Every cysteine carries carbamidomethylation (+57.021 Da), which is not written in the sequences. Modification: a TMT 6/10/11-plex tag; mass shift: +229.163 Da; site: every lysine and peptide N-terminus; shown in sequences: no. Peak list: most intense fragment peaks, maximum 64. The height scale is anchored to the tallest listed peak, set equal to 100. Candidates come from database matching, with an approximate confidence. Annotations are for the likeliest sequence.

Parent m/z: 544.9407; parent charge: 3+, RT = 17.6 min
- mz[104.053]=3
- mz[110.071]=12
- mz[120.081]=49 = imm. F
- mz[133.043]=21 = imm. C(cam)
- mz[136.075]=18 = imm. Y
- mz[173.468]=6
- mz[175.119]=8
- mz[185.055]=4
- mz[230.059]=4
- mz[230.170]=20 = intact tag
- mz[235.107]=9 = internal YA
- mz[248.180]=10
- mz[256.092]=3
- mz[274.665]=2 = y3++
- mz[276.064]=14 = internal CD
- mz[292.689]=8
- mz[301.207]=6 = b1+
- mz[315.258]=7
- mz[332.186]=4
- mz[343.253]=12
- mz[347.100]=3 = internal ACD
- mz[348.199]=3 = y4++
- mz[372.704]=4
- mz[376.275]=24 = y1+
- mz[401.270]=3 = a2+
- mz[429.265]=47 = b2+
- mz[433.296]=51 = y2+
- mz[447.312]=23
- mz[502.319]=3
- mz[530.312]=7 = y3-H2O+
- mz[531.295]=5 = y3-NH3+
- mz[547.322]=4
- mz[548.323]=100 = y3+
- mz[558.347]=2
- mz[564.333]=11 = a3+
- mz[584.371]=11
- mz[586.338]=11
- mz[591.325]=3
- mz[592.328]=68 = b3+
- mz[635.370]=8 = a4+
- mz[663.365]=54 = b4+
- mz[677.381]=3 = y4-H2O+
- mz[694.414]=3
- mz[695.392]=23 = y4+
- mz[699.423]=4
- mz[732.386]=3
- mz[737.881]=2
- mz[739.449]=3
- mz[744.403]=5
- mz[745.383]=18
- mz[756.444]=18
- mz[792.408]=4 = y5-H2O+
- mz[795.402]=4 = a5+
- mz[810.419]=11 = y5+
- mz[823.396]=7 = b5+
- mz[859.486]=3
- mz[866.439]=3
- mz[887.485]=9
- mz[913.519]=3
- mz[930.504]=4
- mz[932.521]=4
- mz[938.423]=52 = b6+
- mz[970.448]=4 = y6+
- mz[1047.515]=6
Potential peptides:
- AQYACDFN[Deamidated]GK (0.99)
Modifications: deamidation on N8
Calculated mass: 1631.8019 Da
Mass error: -1.0 ppm
From protein: 1,3-beta-glucanosyltransferase (CTHT_0068680, G0SH48)
Precursor neutral mass: 1631.800 Da
Residues the ladder does not order: none

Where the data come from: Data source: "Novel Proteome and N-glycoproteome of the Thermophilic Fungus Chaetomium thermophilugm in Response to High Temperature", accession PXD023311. Taxonomy: Thermochaetoides thermophila. Mycelium ground in liquid nitrogen, phenol extraction, trypsin digestion, TMT-10plex labelling, high-pH reversed-phase fractionation; HILIC glycopeptide enrichment with PNGase F deglycosylation; nanoLC-MS/MS data-dependent acquisition on Orbitrap. Sample details: strain: CGMCC 3.17990; material: mycelium; medium: CCM medium; time: 3 days growth; temperature: 30, 50 and 55 °C mixed in one TMT set; fraction: 11. Enzymatic digestion was performed using trypsin. Instrument: Q Exactive Plus (fragmentation by HCD).